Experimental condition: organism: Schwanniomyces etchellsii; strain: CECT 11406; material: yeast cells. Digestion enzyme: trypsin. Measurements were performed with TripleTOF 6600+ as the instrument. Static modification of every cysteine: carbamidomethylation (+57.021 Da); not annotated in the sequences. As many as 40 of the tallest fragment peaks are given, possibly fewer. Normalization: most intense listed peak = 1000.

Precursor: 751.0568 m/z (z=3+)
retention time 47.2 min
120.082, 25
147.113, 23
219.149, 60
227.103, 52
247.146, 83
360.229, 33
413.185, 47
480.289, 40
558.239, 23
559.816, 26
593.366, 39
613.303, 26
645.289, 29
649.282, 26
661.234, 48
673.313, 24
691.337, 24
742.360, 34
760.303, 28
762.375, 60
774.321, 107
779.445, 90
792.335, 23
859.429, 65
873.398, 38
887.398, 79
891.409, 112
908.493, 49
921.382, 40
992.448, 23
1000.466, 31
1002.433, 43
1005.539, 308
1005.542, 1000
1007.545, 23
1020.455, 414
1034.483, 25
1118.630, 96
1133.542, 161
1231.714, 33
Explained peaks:
120.082,Imm-F
147.113,y1
219.149,a2
227.103,int PE
247.146,b2
360.229,b3
413.185,int PEW
480.289,y4
559.816,y9 2+
593.366,y5
613.303,int PEWLS
673.313,b6-H2O
691.337,b6
762.375,b7
779.445,y6
873.398,b8-H2O
891.409,b8
908.493,y7
1002.433,b9-H2O
1005.542,y8
1020.455,b9
1118.630,y9
1133.542,b10
1231.714,y10
Sequence: VFITDDAEELIPEWLSFVK
Certainty: 99%
Close rivals: none close
Mods: none
Precursor mass error: +1.1 ppm
Stretches of unproven order: V1-F2, T4-D6, S16-V18